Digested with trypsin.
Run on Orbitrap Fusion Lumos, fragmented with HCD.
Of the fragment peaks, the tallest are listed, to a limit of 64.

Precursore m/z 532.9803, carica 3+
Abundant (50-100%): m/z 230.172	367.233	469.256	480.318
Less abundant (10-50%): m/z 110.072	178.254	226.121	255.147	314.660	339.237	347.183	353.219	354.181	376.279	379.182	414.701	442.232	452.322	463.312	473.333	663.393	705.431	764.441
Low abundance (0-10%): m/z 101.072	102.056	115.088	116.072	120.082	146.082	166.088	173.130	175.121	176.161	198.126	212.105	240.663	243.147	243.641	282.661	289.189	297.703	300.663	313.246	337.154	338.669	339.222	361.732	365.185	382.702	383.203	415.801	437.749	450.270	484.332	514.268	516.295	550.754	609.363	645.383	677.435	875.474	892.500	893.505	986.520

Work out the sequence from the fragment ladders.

For precursor m/z 532.9803 and charge 3+: neutral mass 1595.919 Da.

y series | from C-terminus | start H2O + H+ (19.018):
y1 376.279: +357.261 = K(+229.16)
y2 463.312: +87.033 = S
y4 663.393: +200.081 = a mass that would fit A + E
y5 764.441: +101.048 = T
y6 892.500: +128.059 = Q
From the last y ion up to MH+: 704.43 = a stretch that the mass alone does not identify

b series | from N-terminus | start H+ (1.007):
b1 367.233: +366.226 = H with the terminal +229.16
b2 480.318: +113.085 = L/I
b4 705.431: +225.113 = a mass that would fit P + Q

Putting the steps together: (+229.16)-HL<225.113>QT<200.081>SK(+229.16). This is not a full sequence. Mass does not tell L from I, so L stands for either.

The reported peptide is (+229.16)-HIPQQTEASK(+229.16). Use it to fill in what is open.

Gap 225.113 -> PQ (225.111)
Gap 200.081 -> EA (200.080)
Calculated mass 1595.904 Da; observed 1595.919 Da.

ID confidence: 99%
Annotated peaks: 480.32 -> b2; 367.23 -> b1; 230.17 -> cleaved tag; 463.31 -> y2; 376.28 -> y1; 226.12 -> int. PQ; 764.44 -> y5; 663.39 -> y4; 110.07 -> imm H; 705.43 -> b4; 452.32 -> a2; 339.24 -> a1; 353.22 -> b4 2+; 354.18 -> int. PQQ; 875.47 -> y6-NH3; 101.07 -> imm Q; 645.38 -> y4-H2O; 677.44 -> a4; 289.19 -> b3 2+; 892.50 -> y6; 437.75 -> y6-H2O 2+; 102.06 -> imm E; 198.13 -> int. PQ-CO; 240.66 -> b2 2+